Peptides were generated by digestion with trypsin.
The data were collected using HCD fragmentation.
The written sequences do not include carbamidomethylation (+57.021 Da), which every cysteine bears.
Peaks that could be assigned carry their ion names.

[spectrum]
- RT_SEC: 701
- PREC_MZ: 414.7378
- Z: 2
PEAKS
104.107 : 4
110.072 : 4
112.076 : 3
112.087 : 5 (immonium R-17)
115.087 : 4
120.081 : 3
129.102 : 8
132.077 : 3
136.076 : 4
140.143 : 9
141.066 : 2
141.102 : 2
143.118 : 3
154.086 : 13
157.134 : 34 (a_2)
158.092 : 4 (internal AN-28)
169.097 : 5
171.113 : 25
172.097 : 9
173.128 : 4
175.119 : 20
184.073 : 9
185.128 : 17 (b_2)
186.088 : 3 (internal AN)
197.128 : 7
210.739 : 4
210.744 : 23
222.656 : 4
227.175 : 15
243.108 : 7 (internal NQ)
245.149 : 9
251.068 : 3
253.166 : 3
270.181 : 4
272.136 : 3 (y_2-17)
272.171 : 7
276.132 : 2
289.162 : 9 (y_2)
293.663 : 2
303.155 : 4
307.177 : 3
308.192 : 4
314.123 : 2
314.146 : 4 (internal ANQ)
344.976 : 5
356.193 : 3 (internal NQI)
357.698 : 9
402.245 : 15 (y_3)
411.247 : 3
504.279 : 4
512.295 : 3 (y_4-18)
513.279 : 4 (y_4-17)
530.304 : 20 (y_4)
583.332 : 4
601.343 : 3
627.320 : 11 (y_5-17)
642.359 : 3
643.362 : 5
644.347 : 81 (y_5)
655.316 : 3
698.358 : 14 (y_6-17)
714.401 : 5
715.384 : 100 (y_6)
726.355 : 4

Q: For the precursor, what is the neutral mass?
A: Neutral mass: 827.461 Da; formula: (m/z − 1.00728) × 2.

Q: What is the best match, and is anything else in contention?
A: IANQIRN (prob. 99%)

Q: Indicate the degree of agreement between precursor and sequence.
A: Compared with the calculated m/z (414.7380), the error amounts to -0.4 ppm.